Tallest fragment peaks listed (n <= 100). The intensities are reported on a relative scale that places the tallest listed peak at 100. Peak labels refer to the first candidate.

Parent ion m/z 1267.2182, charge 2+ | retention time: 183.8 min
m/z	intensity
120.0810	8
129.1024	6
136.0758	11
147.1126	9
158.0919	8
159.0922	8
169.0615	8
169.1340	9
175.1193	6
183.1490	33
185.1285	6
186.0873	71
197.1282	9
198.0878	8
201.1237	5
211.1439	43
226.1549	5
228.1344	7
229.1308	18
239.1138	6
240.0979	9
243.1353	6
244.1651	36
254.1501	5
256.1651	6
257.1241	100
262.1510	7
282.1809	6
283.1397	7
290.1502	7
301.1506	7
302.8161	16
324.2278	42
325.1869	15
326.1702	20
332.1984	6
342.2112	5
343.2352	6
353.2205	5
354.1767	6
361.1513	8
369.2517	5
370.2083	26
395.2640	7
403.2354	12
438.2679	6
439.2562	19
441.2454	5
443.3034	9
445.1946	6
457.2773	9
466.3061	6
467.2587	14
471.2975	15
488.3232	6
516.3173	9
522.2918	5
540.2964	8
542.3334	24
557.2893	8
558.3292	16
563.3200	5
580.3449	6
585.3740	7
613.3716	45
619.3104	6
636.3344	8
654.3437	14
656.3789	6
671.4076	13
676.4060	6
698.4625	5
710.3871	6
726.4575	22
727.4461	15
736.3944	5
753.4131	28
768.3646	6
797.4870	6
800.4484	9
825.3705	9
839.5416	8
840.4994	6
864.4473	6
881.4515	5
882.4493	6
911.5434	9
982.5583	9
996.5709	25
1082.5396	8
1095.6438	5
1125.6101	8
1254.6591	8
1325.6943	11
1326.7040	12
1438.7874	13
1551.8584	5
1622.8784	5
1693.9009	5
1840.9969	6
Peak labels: y1 +K at 147.11; y2 +P at 244.17; y3 +V at 343.24; y4 +N at 457.28; y5 +T at 558.33; y6 +L at 671.41; y7 +E at 800.45; y9 +PV at 996.57; y10 +E at 1125.61; y11 +E at 1254.66; y12 +A at 1325.69; y13 +L at 1438.79; y14 +I at 1551.86; y15 +A at 1622.88; y17 +FA at 1841.00; b2 +NA at 186.09; b3 +A at 257.12; b4 +L at 370.21; b5 +P at 467.26; b6 +I at 580.34; b8 +LF at 840.50; b9 +A at 911.54; b10 +A at 982.56; b11 +I at 1095.64; y1-H2O at 129.10; y2-H2O at 226.15; y12-H2O++ at 654.34; b2-NH3 at 169.06; b3-H2O at 239.11; b3-NH3 at 240.10; b6-NH3 at 563.32; b7-NH3 at 676.41; a2 at 158.09; a3 at 229.13; a4 at 342.21; internal PV-CO at 169.13; internal LP-CO at 183.15; internal AL at 185.13; internal PV at 197.13; internal LP at 211.14; internal EL at 243.14; internal AAL at 256.17; internal ALP at 282.18; internal FAA at 290.15; internal LPI at 324.23; internal EPV at 326.17; internal LFA at 332.20; internal AALP at 353.22; internal AAIL at 369.25; internal ALPI at 395.26; internal LFAA at 403.24; internal PVEL at 439.26; internal PILF at 471.30; internal PILFA at 542.33; internal PILFAA at 613.37; imm(F) at 120.08; y12 13C at 1326.70
Putative peptide: NAALPILFAAILAEEPVELTNVPK (confident)
Molecular formula: C118H193N27O34; Calculated mass: 2532.4203 Da; Precursor mass error: +0.6 ppm; Share of listed intensity explained: 71%; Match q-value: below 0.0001; From protein: UDP-N-acetylglucosamine 1-carboxyvinyltransferase (murA, B4EXL1); Position in protein: 23-46; Protein's organism: Proteus mirabilis; Neutral mass: 2532.422 Da; Order not fixed by the main ion series: N1-A2, P16-V17

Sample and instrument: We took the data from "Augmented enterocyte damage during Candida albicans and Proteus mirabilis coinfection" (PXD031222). Organisms in this study: Candida albicans and Proteus mirabilis HI4320. Recorded for this sample: strain: HI4320; medium: KBM cell culture medium; treatment: none (unconditioned medium); time: 5 h. The digest was prepared with trypsin. Run on Q Exactive HF.